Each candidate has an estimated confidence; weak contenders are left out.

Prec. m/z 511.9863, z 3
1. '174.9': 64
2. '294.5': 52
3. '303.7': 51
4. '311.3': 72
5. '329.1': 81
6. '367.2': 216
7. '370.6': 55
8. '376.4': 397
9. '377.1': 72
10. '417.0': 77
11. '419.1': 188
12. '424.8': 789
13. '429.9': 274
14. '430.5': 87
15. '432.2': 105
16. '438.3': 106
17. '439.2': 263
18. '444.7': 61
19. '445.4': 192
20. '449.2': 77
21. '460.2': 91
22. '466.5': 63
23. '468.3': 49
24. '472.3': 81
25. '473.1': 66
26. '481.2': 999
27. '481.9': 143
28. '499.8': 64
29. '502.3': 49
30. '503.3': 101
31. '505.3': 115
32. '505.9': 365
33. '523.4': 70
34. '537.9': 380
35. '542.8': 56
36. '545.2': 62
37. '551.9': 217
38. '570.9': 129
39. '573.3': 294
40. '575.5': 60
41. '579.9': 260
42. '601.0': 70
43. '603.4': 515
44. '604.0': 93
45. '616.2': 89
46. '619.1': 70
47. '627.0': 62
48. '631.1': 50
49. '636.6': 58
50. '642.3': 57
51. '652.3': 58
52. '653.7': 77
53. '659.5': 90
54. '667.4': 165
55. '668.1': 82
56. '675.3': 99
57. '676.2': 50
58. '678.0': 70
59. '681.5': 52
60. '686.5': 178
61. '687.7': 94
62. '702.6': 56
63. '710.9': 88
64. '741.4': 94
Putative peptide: LSQMILDK[+229.1629]K[+229.1629] 99%
Calculated monoisotopic mass: 1532.9366 Da
Mass error: +0.3 ppm
Bond coverage: 7 of 8
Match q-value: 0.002
Measured neutral mass: 1532.937 Da
Fragment annotation: 376.4 [y1]; 424.8 [y3++]; 481.2 [y4++]; 537.9 [y5++]; 603.4 [y6++]; 667.4 [y7++]; 445.4 [y7+++]; 710.9 [y8++]; 329.1 [b3]; 460.2 [b4]; 573.3 [b5]; 686.5 [b6]; 579.9 [b8++]; 311.3 [b3-H2O]; 570.9 [b8-H2O++]; 505.9 [precursor-H2O+++]; 687.7 [b6 isotope]

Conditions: The study's record names Homo sapiens and Mus musculus. Sorted reticulocytes lysed in urea, reduced/alkylated, chloroform-methanol precipitated, Trypsin/LysC digested, TMT labeled, pooled, basic pH reversed-phase fractionated (12 fractions), nanoLC on Accucore C18, Orbitrap Lumos/Ascend with FAIMS in SPS-MS3 mode. Recorded for this sample: material: sorted blood reticulocytes; method: TMT multiplexed, SPS-MS3 with FAIMS; fraction: BPRP fraction 12. Proteolysis: trypsin. Fragmentation was done with CID. Expect fragment mass errors of up to 0.5 m/z.